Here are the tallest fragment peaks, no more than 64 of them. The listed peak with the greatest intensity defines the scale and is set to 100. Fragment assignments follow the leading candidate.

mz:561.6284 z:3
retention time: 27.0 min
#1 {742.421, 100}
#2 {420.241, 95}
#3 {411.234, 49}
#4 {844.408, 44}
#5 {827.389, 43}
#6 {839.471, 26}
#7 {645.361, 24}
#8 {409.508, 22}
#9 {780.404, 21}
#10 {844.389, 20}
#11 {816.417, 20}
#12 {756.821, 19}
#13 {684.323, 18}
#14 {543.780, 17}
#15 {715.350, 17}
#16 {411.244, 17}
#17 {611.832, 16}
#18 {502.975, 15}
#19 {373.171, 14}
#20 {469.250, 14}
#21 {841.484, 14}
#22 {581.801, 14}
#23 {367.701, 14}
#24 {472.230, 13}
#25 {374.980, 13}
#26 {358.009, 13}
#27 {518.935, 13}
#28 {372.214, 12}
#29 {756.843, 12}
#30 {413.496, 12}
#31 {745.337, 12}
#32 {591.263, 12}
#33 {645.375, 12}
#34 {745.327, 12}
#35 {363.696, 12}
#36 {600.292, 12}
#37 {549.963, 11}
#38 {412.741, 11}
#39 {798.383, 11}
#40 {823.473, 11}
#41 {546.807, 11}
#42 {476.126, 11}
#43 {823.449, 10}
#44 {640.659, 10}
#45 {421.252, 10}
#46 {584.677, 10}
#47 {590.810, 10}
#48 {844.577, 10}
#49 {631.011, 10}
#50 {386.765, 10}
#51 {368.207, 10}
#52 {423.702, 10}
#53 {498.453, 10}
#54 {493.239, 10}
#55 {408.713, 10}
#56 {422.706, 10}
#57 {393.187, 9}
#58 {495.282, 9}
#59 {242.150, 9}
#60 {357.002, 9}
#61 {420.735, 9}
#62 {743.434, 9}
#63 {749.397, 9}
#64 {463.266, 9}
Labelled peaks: {"y6": 645.375, "y7 +P": 742.421, "y8 +P": 839.471, "y8^2": 420.241, "y11^2 +GPV": 546.807, "b4": 591.263, "b6 +GP": 745.337, "b6^2": 373.171, "b7 +V": 844.408, "b7^2": 422.706, "y8-H2O^2": 411.234, "b7-CH4SO": 780.404, "b7-NH3": 827.389}
Sequences that fit: {"EKWM(ox)GPVPPTANARL": "90%"}
PTMs: oxidation on M4
Chemical formula: C75H119N21O21S
Precursor error: +1.4 ppm
Cleavages seen: 5 of 14
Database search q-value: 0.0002
Organism: Mus musculus
Neutral mass: 1681.863 Da
Residues whose order the peaks leave open: E1-M4, G5-P6, T10-L15

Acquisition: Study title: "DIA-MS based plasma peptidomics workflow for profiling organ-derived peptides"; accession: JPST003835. This sample is of Mus musculus origin. Experimental condition: material: liver; extract: endogenous peptide extract. Sample preparation did not include digestion with a protease. Instrument for these spectra: timsTOF HT.